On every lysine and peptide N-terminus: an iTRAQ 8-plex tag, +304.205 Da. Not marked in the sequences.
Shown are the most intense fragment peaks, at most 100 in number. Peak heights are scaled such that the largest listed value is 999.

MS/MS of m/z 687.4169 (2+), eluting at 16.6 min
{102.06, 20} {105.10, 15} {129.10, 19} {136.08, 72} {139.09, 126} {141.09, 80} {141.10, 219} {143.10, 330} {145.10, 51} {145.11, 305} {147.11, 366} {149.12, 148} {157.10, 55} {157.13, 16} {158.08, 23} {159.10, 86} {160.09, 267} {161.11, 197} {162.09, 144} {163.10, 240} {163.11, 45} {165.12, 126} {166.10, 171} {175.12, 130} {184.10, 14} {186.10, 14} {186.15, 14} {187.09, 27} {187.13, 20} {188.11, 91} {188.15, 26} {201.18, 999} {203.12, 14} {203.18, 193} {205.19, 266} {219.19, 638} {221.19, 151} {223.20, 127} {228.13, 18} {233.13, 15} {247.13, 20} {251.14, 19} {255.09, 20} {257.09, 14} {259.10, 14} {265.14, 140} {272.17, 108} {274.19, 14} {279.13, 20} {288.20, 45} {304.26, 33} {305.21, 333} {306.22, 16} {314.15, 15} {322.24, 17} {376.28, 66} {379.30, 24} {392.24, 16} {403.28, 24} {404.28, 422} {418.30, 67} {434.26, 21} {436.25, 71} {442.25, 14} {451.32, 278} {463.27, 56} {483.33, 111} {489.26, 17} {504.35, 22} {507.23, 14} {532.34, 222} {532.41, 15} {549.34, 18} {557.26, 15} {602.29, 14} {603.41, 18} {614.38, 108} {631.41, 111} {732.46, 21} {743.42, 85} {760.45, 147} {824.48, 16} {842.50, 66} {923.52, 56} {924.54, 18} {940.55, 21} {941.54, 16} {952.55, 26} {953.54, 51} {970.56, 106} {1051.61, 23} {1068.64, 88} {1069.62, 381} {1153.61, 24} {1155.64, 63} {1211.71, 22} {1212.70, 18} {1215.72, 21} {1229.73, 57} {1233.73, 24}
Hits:
1. VAGDLYK (confidence 0.85)
Modified residues: only the fixed ones
Chemical formula: C49[13C]14H104N14[15N]2O17
Precursor error: +1.2 ppm
Explained intensity: 21%
Bonds covered: 4 of 6
What each peak is: 136.08 [Imm-Y]; 305.21 [whole tag]; 376.28 [a1]; 404.28 [b1]; 451.32 [y1]; 504.35 [a3]; 532.34 [b3]; 614.38 [y2]; 732.46 [a5]; 760.45 [b5]; 824.48 [y4-H2O]; 842.50 [y4]; 923.52 [b6]; 952.55 [y6-H2O]; 953.54 [y6-NH3]; 970.56 [y6]

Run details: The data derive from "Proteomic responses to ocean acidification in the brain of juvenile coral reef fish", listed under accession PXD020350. Derived from Acanthochromis polyacanthus. Whole brain proteins from AllPrep flow-through, acetone precipitated, urea lysis, trypsin digestion, Sep-Pak desalting, iTRAQ 8-plex labelling of pooled samples, SCX fractionation into 15 fractions, nanoLC-MS/MS on Q Exactive HF, positive mode, top-10 HCD, three technical replicates. Experimental condition: material: whole brain; time: juvenile, 5 weeks old; extract: protein, tryptic peptides, SCX fractionated; mixed channels: control and elevated CO2 (short-term, long-term, inter-generational) for sensitive and tolerant parental phenotypes. Enzymatic digestion was performed using trypsin. The experiment used Q Exactive HF as its mass spectrometer.